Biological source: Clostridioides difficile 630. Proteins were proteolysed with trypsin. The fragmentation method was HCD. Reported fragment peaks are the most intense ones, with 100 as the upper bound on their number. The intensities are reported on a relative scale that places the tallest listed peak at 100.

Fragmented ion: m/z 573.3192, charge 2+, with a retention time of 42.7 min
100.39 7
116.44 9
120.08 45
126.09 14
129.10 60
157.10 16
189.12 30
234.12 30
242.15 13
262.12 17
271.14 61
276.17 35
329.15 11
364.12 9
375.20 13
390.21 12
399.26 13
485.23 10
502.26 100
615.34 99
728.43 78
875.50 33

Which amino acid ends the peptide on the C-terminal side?
That is arginine (R).

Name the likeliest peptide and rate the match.
GVNFIIPETR (confidence 99%)

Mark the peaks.
y4 at 502.26; y5 at 615.34; y6 at 728.43; b3 at 271.14; a2 at 129.10; F immonium at 120.08; y2 at 276.17; y7 at 875.50; internal NF-CO at 234.12; internal NF at 262.12; b2 at 157.10; internal NFI at 375.20; y4-NH3 at 485.23

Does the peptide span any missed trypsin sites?
No missed sites.